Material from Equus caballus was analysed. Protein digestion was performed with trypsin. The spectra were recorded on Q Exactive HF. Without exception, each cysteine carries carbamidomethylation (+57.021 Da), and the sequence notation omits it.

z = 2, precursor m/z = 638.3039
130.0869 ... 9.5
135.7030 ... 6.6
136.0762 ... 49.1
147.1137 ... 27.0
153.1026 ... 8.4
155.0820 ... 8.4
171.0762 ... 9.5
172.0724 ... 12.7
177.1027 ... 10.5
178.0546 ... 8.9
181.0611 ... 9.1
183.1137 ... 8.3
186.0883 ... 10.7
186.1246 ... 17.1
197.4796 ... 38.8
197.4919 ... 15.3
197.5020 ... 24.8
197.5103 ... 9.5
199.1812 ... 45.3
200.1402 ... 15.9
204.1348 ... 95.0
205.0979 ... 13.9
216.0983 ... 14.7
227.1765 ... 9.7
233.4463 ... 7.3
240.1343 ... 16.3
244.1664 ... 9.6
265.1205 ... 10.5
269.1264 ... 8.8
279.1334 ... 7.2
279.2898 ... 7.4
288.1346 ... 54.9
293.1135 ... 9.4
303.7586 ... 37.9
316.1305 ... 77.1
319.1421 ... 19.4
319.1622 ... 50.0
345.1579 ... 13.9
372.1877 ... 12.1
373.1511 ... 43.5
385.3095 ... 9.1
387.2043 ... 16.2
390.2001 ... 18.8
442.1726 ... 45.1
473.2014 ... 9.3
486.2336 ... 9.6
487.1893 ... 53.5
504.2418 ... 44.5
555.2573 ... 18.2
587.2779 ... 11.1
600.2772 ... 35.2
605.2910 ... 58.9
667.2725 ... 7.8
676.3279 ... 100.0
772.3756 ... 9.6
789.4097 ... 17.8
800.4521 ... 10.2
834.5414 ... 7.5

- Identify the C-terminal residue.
  It is lysine (K).

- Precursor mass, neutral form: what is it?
  1274.593 Da = 2 × (m/z − 1.00728).

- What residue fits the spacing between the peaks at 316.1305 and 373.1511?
  With a residue mass of 57.0215, glycine (G) matches the gap of 57.0206.

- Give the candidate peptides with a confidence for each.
  (pyro)-QGFGNIATNADGK
Chance of being right: 99%

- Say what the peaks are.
  y1 at 147.1137, y2 at 204.1348, y3 at 319.1622, y4 at 390.2001, y5 at 504.2418, y6 at 605.2910, y7 at 676.3279, y8 at 789.4097, b3 at 316.1305, b4 at 373.1511, b5 at 487.1893, b6 at 600.2772, y1-NH3 at 130.0869, y2-H2O at 186.1246, y4-H2O at 372.1877, y5-H2O at 486.2336, y6-H2O at 587.2779, a3 at 288.1346, a4 at 345.1579, internal GN at 172.0724, internal GF-CO at 177.1027, internal NA at 186.0883, internal GF at 205.0979, internal TN at 216.0983, internal FGN at 319.1421

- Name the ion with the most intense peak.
  m/z 676.3279 is labelled y7, which refers to the last 7 residues (ATNADGK), charge 1+.

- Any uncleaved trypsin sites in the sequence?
  Missed sites: 0.

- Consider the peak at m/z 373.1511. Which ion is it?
  That's b4 at m/z 373.1511, in other words the first 4 residues (QGFG), charge 1+.